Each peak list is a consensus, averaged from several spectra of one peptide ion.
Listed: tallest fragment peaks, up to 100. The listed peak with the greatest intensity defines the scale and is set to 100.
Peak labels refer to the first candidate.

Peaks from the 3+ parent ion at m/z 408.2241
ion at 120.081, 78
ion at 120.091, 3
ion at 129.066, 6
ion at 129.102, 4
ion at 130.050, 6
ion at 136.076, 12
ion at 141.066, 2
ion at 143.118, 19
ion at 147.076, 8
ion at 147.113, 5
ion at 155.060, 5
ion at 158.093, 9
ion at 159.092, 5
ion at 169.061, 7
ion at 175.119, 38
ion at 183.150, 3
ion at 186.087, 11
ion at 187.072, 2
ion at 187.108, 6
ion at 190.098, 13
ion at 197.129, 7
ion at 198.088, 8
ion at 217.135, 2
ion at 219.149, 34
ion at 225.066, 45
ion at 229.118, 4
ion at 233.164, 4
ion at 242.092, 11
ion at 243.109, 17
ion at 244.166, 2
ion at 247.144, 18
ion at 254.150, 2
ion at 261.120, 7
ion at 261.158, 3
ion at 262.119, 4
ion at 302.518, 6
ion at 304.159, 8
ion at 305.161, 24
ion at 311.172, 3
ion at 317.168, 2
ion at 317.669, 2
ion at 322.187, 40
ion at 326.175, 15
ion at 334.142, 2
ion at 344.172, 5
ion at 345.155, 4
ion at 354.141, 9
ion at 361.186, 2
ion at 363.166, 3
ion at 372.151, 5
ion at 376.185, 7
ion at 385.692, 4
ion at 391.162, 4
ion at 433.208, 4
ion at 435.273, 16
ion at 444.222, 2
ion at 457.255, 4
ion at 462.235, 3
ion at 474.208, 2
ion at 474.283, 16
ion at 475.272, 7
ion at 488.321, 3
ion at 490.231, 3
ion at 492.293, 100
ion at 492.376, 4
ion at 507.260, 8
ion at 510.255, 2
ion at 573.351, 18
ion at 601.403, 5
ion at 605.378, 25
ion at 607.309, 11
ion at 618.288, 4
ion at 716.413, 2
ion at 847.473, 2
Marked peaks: 175.119 (y1), 322.187 (y2), 435.273 (y3), 492.293 (y4), 605.378 (y5), 847.473 (y8), 326.175 (y9^3), 247.144 (b2), 376.185 (b3), 433.208 (b4), 490.231 (b5), 618.288 (b6), 158.093 (y1-17), 305.161 (y2-17), 474.283 (y4-18), 716.413 (y6-17), 219.149 (a2), 462.235 (a5), 169.061 (int. EG-18), 186.087 (int. GQ), 187.072 (int. EG), 229.118 (int. VE), 233.164 (int. IF-28), 243.109 (int. GGQ), 261.158 (int. IF), 372.151 (int. EGGQ), 120.081 (F immonium)
Candidate sequences:
1) FVEGGQLGIFR | 0.99
PTMs: none | Elemental formula: C57H87N15O15 | Monoisotopic mass: 1221.6506 Da | Matched intensity: 62% | Source protein: Hydrogenase-1 large chain (hyaB, P0ACD8) | Location: 173-183

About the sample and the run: Taxon: Escherichia coli. The fragments were produced by HCD.